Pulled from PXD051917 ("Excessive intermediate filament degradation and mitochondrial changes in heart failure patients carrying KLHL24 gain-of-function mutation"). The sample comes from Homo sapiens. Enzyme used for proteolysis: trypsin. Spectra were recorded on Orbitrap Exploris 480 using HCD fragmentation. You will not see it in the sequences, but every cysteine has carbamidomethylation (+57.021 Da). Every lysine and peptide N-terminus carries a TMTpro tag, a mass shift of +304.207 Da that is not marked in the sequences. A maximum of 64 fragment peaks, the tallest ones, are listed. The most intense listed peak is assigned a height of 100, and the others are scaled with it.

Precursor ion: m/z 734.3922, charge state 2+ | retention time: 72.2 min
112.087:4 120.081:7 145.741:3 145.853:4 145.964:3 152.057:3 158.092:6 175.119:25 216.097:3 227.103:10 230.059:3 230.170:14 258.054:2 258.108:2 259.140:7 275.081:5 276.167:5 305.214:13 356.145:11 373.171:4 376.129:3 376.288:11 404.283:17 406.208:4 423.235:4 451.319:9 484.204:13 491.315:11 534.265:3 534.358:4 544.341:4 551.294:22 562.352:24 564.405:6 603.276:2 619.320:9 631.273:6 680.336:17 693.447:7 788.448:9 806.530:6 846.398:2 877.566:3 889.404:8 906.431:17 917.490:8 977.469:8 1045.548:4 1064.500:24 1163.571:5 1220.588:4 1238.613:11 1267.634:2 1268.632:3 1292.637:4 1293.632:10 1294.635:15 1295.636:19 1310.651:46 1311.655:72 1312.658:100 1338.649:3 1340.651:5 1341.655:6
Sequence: VSAPEEQFTR [near certain]
Precursor error: +0.6 ppm
Matched intensity: 42%
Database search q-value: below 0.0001
Source protein: Protein O-glucosyltransferase 2 (POGLUT2, Q6UW63)
Species: Homo sapiens
Measured neutral mass: 1466.770 Da
Residues the ladder does not order: P4-E5
Fragment matches: {"imm. R-NH3": 112.087, "imm. F": 120.081, "y1-NH3": 158.092, "y1": 175.119, "y2-NH3": 259.140, "y2": 276.167, "whole tag": 305.214, "int PEE": 356.145, "a1": 376.288, "b1": 404.283, "y3-NH3": 406.208, "y3": 423.235, "int PEEQ": 484.204, "b2": 491.315, "y4-NH3": 534.265, "a3": 534.358, "b3-H2O": 544.341, "y4": 551.294, "b3": 562.352, "int PEEQF": 631.273, "y5": 680.336, "b5": 788.448, "y7-NH3": 889.404, "y7": 906.431, "b6": 917.490, "y8": 977.469, "b7": 1045.548, "y9": 1064.500}